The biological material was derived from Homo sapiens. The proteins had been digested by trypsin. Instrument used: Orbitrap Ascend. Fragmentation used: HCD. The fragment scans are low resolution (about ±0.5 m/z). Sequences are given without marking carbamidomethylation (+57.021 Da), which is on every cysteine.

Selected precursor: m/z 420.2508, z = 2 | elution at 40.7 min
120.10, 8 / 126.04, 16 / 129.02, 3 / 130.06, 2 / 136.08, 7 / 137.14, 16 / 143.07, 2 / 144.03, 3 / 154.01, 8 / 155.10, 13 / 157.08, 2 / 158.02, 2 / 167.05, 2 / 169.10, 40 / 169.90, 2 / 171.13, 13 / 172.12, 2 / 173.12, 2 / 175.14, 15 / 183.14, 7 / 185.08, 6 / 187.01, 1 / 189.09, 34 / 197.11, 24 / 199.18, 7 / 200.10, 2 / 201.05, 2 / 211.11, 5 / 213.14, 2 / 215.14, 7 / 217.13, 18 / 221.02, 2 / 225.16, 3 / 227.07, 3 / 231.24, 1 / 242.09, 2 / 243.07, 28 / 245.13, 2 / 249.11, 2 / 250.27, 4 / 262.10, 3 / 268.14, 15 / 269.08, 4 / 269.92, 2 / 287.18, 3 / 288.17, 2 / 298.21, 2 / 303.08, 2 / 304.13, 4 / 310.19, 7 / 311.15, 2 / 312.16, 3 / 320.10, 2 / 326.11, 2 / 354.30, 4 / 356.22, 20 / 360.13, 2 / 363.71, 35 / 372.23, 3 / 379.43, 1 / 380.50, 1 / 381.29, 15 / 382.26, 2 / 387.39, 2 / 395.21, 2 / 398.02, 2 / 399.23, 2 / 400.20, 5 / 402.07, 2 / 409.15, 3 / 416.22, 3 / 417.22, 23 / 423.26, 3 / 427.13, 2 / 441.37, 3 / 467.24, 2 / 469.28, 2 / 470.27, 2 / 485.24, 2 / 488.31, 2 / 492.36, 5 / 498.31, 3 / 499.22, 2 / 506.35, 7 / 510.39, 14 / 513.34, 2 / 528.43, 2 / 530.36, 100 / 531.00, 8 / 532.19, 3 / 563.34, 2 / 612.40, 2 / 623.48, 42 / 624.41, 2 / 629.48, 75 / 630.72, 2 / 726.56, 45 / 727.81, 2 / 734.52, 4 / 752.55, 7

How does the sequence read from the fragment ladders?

Charge 2+ and m/z 420.2508 put the neutral mass of the precursor at 838.487 Da.

y ladder, starting at 19.018 for water plus a proton, read from the C-terminus:
y ion 155.10: +136.08 = a gap, not read here
y ion 268.14: +113.04 = L/I
y ion 381.29: +113.15 = L/I
y ion 510.39: +129.10 = E
y ion 623.48: +113.09 = L/I
y ion 752.55: +129.07 = E
Beyond the last y ion, up to the whole peptide (MH+): 86.94 = S

Together the steps give SELELL[136.08 Da], with each open stretch written as its mass. L = Leu or Ile.

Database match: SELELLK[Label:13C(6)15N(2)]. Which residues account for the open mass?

136.08 = K[Label:13C(6)15N(2)] (calculated 136.109)
Calculated mass 838.489 Da; observed 838.487 Da.

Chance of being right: 0.95
Assignments: 137.14 -> y1-H2O | 155.10 -> y1 | 189.09 -> a2 | 199.18 -> b2-H2O | 217.13 -> b2 | 250.27 -> y2-H2O | 268.14 -> y2 | 312.16 -> b3-H2O | 381.29 -> y3 | 382.26 -> y3 isotope | 492.36 -> y4-H2O | 510.39 -> y4 | 623.48 -> y5 | 624.41 -> y5 isotope | 734.52 -> y6-H2O | 752.55 -> y6